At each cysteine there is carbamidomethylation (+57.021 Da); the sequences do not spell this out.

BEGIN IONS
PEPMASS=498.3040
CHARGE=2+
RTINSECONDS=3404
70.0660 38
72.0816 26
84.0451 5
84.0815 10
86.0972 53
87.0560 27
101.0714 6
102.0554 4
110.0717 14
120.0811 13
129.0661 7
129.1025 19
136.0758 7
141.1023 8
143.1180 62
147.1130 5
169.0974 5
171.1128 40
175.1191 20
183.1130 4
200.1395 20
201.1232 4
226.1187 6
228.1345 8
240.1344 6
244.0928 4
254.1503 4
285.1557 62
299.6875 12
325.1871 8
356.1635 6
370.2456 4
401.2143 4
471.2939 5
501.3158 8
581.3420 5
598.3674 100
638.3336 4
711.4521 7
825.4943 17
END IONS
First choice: GINLPGVAVR
Probability: 0.99
Elemental formula: C44H78N14O12
Calculated monoisotopic mass: 994.5924 Da
Bond coverage: 5 of 9
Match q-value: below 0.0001
Protein match: Pyruvate kinase (pyk, Q1CYU9)
Location: 157-166
Precursor neutral mass: 994.593 Da
Order not fixed by the main ion series: G1-I2, G6-V9
What each peak is: 175.1191 y1, 501.3158 y5, 598.3674 y6, 299.6875 y6++, 711.4521 y7, 825.4943 y8, 171.1128 b2, 285.1557 b3, 581.3420 y6-NH3, 143.1180 a2, 200.1395 int(IN-CO), 228.1345 int(IN), 254.1503 int(PGV), 325.1871 int(NLP), 70.0660 immonium P, 72.0816 immonium V, 86.0972 immonium L/I, 87.0560 immonium N

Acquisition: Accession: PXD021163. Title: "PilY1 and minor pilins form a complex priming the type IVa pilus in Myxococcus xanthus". The sample under study is from Myxococcus xanthus DK 1622. The study asks how PilY1 and four minor pilins contribute to type IVa pilus extension in Myxococcus xanthus. Label-free proteomics was used on whole-cell extracts of cells grown on CTT agar and on pull-downs of tagged PilY1.3 or PilW3 against tagged GFP controls, to find interaction partners within the pilus machine. The sample: strain: DK1622 derivative. Protease for the digest: trypsin. The data come from Q Exactive.